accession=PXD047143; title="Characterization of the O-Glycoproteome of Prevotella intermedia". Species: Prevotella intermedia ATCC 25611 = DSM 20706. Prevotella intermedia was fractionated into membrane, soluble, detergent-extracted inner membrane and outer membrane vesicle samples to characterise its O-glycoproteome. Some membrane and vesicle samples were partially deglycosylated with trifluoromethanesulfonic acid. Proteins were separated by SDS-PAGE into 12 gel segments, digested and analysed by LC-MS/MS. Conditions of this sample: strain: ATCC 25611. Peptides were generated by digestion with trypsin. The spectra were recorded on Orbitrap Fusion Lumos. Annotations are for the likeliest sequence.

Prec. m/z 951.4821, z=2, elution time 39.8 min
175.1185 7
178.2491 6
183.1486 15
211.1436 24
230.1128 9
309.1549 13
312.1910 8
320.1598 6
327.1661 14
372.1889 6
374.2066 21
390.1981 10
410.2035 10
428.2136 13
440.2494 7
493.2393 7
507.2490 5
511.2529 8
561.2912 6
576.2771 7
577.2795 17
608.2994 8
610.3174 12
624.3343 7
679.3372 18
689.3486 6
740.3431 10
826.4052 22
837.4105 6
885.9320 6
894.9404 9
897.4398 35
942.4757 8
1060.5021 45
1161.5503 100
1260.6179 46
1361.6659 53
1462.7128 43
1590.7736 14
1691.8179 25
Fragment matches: {"y1": 175.1185, "y5": 507.2490, "y6": 608.2994, "y7": 679.3372, "y8": 826.4052, "y9": 897.4398, "y10": 1060.5021, "y11": 1161.5503, "y12": 1260.6179, "y13": 1361.6659, "y14": 1462.7128, "y15": 1590.7736, "y16": 1691.8179, "y17^2": 894.9404, "b2": 211.1436, "b3": 312.1910, "b4": 440.2494, "y16-18^2": 837.4105, "y17-18^2": 885.9320, "b6-18": 624.3343, "a2": 183.1486, "precursor-18^2": 942.4757, "TQ internal": 230.1128, "PTQ-18 internal": 309.1549, "FAT internal": 320.1598, "PTQ internal": 327.1661, "PTQT internal": 428.2136}
Best match: IPTQTTVTYAFATTSGSR
Certainty: 99%
PTMs: none
Error: -1.8 ppm
Intensity explained: 82%
Bond coverage: 14 of 17
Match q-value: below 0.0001
Measured neutral mass: 1900.950 Da
Residues whose order the peaks leave open: T14-S17